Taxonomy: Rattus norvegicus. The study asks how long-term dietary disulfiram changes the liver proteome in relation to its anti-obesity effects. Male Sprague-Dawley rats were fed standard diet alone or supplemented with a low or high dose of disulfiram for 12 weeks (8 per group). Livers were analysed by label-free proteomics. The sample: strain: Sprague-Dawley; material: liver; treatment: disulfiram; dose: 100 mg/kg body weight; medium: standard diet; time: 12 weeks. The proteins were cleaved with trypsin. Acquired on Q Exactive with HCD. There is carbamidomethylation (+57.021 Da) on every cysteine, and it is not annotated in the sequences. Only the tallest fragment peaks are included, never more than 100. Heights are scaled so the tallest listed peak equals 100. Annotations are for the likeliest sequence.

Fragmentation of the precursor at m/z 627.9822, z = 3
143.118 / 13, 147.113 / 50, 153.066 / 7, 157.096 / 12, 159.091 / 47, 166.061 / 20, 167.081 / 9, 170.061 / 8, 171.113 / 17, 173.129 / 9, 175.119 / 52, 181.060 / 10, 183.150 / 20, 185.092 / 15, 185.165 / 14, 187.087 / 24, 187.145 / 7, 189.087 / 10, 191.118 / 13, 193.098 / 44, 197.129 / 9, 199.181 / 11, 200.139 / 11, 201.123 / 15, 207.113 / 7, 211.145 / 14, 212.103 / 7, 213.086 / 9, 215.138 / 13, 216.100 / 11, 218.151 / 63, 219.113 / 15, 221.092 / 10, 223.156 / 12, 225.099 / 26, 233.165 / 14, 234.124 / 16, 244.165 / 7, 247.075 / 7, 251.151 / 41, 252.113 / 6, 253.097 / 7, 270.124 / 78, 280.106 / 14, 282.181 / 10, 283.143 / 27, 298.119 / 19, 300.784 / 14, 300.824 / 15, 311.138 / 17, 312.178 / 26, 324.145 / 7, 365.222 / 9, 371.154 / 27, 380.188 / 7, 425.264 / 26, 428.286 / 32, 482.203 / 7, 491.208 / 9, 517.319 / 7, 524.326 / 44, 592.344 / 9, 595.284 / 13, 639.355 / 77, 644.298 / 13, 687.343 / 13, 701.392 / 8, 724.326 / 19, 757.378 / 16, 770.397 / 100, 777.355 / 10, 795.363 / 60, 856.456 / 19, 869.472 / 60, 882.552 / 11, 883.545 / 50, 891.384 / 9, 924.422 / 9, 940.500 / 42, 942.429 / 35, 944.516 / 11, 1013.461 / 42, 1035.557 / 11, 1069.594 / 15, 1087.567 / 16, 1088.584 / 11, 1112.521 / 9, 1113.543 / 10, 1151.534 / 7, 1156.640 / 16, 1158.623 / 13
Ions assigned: 175.119 = y1; 312.178 = y2; 425.264 = y3; 524.326 = y4; 639.355 = y5; 770.397 = y6; 869.472 = y7; 940.500 = y8; 1087.567 = y9; 1158.623 = y10; 251.151 = b2; 595.284 = b5; 724.326 = b6; 795.363 = b7; 942.429 = b8; 1013.461 = b9; 1112.521 = b10; 777.355 = b7-18; 924.422 = b8-18; 223.156 = a2; 482.203 = internal HSQE
Best candidate: IHSQEEAFAVMDVLHR
Estimated confidence: firm, 99%
Modified residues: none | Theoretical neutral mass: 1880.9203 Da | Precursor error: +2.4 ppm | Explained intensity: 38% | Bonds covered: 12 of 15 | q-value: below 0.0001 | Order not shown by the fragments: I1-H2, S3-E5